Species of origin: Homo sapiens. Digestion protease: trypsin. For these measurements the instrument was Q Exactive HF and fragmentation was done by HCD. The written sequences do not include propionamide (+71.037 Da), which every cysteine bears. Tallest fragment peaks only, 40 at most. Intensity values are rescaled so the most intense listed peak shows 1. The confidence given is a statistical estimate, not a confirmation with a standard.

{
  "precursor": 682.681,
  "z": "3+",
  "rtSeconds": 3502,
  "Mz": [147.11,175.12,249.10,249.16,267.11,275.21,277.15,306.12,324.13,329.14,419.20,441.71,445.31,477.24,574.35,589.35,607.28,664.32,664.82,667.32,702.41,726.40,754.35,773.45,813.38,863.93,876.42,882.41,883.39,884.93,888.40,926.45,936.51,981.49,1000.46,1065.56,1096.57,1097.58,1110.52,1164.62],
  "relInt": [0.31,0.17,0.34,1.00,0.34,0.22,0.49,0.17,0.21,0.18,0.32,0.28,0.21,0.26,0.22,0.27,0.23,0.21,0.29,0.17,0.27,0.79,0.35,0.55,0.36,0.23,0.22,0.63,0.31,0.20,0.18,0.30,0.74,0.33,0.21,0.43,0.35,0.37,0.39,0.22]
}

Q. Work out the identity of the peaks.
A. 147.11 [y1 +K]; 275.21 [y2 +K]; 445.31 [y4 +AV]; 574.35 [y5 +E]; 702.41 [y6 +Q]; 773.45 [y7 +A]; 936.51 [y8 +Y]; 1065.56 [y9 +E]; 1164.62 [y10 +V]; 607.28 [b6]; 754.35 [b7 +F]; 882.41 [b8 +Q]; 441.71 [b8^2]; 1110.52 [b10 +VE]; 329.14 [internal AQE]; 667.32 [internal PDGHLF]

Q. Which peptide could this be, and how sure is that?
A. {"SPDGHLFQVEYAQEAVKK": "99%"}

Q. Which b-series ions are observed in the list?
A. b6, b7, b8 and b10.

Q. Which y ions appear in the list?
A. y1, y2, y4, y5, y6, y7, y8, y9 and y10.

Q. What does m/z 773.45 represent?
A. m/z 773.45 = y7; the last 7 residues (AQEAVKK), charge 1+.